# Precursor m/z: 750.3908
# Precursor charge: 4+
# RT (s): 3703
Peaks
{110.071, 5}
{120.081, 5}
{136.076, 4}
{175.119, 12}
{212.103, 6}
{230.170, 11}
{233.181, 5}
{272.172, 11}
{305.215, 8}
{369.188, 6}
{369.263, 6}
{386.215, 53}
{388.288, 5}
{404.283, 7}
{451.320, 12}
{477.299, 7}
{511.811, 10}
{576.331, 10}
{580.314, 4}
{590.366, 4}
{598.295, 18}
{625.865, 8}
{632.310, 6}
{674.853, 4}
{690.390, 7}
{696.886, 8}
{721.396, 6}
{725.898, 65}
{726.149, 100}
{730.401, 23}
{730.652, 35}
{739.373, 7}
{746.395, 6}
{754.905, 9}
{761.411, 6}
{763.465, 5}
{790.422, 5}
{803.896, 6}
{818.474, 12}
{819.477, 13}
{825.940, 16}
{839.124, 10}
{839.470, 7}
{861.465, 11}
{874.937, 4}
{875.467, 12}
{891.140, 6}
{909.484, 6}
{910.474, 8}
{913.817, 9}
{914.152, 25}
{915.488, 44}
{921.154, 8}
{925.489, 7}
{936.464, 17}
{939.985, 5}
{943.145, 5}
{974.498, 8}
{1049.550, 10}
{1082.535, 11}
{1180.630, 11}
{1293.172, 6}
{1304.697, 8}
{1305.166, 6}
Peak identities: 175.119 y1+, 212.103 int. NP, 272.172 y2+, 305.215 cleaved tag, 369.188 y3-NH3+, 369.263 b1++, 386.215 y3+, 477.299 b3++, 511.811 b4-H3PO4++, 576.331 b5-H3PO4++, 598.295 y5+, 625.865 b6-H3PO4++, 674.853 b6++, 690.390 b7-H3PO4++, 696.886 y13++, 725.898 precursor-H3PO4++++, 726.149 precursor-H3PO4++++ isotope, 739.373 b7++, 754.905 b8-H3PO4++, 761.411 y14++, 790.422 b9-H3PO4++, 803.896 b8++, 825.940 y15++, 861.465 b11-H3PO4++, 874.937 b10++, 875.467 y16++, 936.464 y8-NH3+, 939.985 y17++, 974.498 y18-H3PO4++, 1049.550 y9-NH3+, 1082.535 y20-H3PO4++, 1304.697 y12-NH3+
Call: [TMTpro]-K[TMTpro]SES[Phospho]EVEEAAAIIAQRPDNPR
Estimated probability: 90%
Other possibilities: [TMTpro]-K[TMTpro]S[Phospho]ESEVEEAAAIIAQRPDNPR (5%)
These differ only in where the modification sits.
Calculated mass: 2997.5418 Da; Mass error: -2.6 ppm; Bond coverage: 12 of 20; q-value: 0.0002; Observed mass: 2997.534 Da; Order not shown by the fragments: S2-E3, A11-R16, P17-D18

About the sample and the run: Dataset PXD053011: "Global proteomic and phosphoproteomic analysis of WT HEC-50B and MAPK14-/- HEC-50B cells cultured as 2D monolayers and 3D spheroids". Sample origin: Homo sapiens. Digestion was done with trypsin. Fragmentation by HCD; spectra measured on Orbitrap Exploris 480.